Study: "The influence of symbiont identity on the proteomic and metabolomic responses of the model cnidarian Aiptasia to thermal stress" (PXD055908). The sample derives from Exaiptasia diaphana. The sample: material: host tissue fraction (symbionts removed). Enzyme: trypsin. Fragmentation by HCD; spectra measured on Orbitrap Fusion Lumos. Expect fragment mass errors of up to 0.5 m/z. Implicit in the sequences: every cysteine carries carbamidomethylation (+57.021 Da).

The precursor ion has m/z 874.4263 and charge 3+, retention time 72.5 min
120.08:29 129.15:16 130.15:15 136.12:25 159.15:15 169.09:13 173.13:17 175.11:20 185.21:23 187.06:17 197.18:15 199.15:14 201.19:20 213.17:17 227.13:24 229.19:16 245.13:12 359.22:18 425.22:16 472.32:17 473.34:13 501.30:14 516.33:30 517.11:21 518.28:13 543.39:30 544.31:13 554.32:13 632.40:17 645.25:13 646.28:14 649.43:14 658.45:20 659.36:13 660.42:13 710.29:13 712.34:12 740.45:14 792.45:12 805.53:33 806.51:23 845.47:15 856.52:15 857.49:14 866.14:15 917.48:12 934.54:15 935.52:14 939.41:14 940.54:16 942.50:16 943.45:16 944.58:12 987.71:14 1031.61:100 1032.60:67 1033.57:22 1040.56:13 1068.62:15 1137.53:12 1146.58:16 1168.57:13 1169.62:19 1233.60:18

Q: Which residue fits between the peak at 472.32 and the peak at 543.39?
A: The interval measures 71.07 and matches alanine (A), residue mass 71.04.

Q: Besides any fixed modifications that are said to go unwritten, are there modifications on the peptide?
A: Negative.

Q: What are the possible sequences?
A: SLGYDLPVVEEGESDPEFDAIIAR
Match confidence: 99%

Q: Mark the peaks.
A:
mz,ion
1031.61,y9
1032.60,y9 isotope
805.53,y7
516.33,y9 2+
543.39,y5
120.08,imm. F
136.12,imm. Y
658.45,y6
201.19,b2
175.11,y1
359.22,y3
1233.60,y11
173.13,a2
472.32,y4
1146.58,y10
229.19,y2-NH3
845.47,b8
934.54,y8
649.43,b6
710.29,y13 2+
544.31,y5 isotope
917.48,y8-NH3

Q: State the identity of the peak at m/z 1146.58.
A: The peak at m/z 1146.58 belongs to y10, i.e. the last 10 residues (DPEFDAIIAR), charge 1+.

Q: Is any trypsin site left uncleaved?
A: No site was missed.

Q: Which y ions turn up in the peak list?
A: y1, y3, y4, y5, y6, y7, y8, y9, y10, y11 and y13.

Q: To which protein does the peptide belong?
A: Spectrin alpha chain (A0A913XIN2), residues 2294 to 2317.